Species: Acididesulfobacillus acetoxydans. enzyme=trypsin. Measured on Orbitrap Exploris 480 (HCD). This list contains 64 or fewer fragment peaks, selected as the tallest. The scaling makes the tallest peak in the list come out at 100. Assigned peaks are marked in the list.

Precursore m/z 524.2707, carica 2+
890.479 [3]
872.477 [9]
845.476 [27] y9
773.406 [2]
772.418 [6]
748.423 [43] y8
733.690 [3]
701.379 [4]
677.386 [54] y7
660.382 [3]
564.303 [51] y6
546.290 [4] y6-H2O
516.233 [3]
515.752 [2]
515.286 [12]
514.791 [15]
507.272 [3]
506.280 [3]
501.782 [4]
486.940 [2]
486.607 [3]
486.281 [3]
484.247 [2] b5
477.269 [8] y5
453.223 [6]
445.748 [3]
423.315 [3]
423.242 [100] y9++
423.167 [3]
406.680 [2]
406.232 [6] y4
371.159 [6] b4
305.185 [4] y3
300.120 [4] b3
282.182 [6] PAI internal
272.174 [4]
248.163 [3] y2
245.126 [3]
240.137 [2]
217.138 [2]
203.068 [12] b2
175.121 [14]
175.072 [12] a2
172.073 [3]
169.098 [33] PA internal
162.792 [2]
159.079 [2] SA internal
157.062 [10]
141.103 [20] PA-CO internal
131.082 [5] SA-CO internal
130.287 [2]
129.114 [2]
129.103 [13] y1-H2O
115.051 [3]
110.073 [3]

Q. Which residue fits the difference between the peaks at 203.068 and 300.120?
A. The residue matching the gap of 97.052 is proline (P), residue mass 97.053.

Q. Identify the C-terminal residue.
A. Lysine (K).

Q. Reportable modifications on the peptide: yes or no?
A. Nope.

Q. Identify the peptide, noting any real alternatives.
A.
- SDPAISATGTK [99%]

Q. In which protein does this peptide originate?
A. ABC transporter (DEACI_1386, A0A8S0W2V7), residues 2 to 12.

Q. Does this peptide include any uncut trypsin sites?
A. None were missed.

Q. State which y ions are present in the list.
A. y2, y3, y4, y5, y6, y7, y8 and y9.

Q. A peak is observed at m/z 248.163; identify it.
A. That peak, m/z 248.163, is y2: the last 2 residues (TK), charge 1+.